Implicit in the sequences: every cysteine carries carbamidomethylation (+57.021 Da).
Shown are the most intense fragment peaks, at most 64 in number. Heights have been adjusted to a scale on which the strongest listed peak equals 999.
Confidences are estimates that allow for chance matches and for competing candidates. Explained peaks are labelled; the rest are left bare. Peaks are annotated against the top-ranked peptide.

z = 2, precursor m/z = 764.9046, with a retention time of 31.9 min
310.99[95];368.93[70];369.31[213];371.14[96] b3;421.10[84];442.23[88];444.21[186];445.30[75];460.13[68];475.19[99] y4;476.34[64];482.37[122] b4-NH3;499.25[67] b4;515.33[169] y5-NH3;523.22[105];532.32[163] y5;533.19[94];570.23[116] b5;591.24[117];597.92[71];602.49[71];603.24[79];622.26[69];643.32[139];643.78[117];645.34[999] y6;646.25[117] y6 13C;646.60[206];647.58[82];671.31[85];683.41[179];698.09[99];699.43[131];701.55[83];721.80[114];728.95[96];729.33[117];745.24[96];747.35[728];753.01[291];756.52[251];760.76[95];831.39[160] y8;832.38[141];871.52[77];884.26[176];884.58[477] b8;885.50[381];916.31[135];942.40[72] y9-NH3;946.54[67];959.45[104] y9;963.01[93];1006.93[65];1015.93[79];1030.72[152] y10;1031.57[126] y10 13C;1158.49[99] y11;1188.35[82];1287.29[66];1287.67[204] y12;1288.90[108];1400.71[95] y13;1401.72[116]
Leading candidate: KLEQAQADIGTAQR, 99%
Modifications: none; Chemical formula: C63H109N21O23; Calculated mass: 1527.8005 Da; Mass error: -3.8 ppm; Explained intensity: 36%; Bonds covered: 9 of 13; Source protein: AAA+ ATPase domain-containing protein (AB1Y20_008392, A0AB34ITP7); Taxon: Prymnesium parvum; Measured neutral mass: 1527.795 Da; Stretches of unproven order: A7-D8, T11-R14

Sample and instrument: The origin of the sample is Prymnesium parvum. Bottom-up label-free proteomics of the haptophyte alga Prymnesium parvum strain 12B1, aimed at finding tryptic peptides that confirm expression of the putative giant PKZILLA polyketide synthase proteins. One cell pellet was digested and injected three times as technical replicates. Experimental condition: strain: 12B1; material: lyophilized cell pellet; extract: tryptic peptides (urea/SDS lysate). The proteins had been digested by trypsin. Acquisition details: instrument Orbitrap Fusion, fragmentation CID. The fragment scans are low resolution (about ±0.5 m/z).